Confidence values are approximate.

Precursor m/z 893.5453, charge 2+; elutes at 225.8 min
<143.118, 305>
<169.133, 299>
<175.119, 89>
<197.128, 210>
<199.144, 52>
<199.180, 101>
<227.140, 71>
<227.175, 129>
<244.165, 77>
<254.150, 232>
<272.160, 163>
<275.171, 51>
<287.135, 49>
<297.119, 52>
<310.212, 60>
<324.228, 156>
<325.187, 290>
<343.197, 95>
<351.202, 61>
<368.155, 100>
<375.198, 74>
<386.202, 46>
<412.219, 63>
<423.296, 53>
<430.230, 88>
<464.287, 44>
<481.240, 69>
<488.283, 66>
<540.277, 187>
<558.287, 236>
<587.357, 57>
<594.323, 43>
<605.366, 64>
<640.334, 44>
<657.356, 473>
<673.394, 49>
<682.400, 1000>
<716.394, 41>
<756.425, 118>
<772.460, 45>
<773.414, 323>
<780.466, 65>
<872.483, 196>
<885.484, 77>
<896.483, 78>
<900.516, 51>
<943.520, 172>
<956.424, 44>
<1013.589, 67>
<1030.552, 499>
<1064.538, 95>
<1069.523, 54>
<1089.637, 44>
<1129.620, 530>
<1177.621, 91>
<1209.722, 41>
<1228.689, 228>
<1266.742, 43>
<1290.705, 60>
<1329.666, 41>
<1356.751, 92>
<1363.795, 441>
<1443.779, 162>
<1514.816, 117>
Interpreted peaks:
m/z 199.18: a2
m/z 227.18: b2
m/z 254.15: internal-VPG
m/z 275.17: y3
m/z 310.21: internal-LPV
m/z 324.23: b3
m/z 351.20: internal-PVPG
m/z 423.30: b4
m/z 464.29: internal-PGPVL
m/z 605.37: y12++
m/z 673.39: y7
m/z 682.40: y14++
m/z 772.46: y8
m/z 780.47: y16++
m/z 900.52: y9
m/z 1013.59: y10
m/z 1209.72: y12
m/z 1266.74: y13
m/z 1363.80: y14
Putative IDs:
  LLPVPGPVLQVLLGDGAK [99%]
Mods: none
Elemental formula: C84H144N20O22
Calculated mass: 1785.0764 Da
Explained intensity: 30%
Bonds covered: 10 of 17
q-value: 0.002
Specificity: one end was not made by the enzyme
Order not fixed by the main ion series: P7-V8, L12-D15, G16-K18

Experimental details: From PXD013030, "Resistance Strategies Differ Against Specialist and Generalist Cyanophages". Experimental condition: organism: Synechococcus; treatment: cyanophage infection. Enzyme used for proteolysis: trypsin. The instrument in this experiment was Q Exactive; ions were fragmented by HCD.